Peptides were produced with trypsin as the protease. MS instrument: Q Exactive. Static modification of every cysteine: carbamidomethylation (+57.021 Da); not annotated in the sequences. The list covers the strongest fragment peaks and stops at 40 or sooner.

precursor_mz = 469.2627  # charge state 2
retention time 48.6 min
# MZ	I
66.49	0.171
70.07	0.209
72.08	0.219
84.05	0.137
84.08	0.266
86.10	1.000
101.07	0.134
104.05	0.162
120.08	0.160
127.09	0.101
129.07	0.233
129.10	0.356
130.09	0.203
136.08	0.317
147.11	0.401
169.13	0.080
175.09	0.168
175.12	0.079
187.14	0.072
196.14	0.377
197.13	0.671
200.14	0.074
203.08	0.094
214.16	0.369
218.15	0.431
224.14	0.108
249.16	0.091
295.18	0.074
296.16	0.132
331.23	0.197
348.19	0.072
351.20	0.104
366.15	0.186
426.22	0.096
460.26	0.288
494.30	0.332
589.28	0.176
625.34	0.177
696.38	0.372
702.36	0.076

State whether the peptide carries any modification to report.
No reportable modification.

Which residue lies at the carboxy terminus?
Lysine, written K.

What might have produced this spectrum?
QIAMYLAK
Confidence: 0.99

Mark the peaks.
{"imm. Q-NH3": 84.05, "imm. K-NH3": 84.08, "imm. L/I": 86.10, "a(1)": 101.07, "imm. M": 104.05, "y(1)-H2O": 129.10, "y(1)-NH3": 130.09, "imm. Y": 136.08, "y(1)": 147.11, "internal AM-CO": 175.09, "y(2)-H2O": 200.14, "internal AM": 203.08, "a(2)": 214.16, "y(2)": 218.15, "b(2)-H2O": 224.14, "b(3)-H2O": 295.18, "b(3)-NH3": 296.16, "y(3)": 331.23, "internal YLA": 348.19, "internal AMY": 366.15, "b(4)-H2O": 426.22, "p-H2O++": 460.26, "y(4)": 494.30, "b(5)-H2O": 589.28, "y(5)": 625.34, "y(6)": 696.38, "b(6)-H2O": 702.36}

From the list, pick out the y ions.
y1, y2, y3, y4, y5 and y6.

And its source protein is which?
Chromosomal replication initiator protein DnaA (dnaA, A1B5X3), residues 389 to 396.

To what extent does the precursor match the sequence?
Taking 469.2624 as the calculated m/z, the error equals +0.6 ppm.

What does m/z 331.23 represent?
m/z 331.23 is labelled y(3), which refers to the last 3 residues (LAK), charge 1+.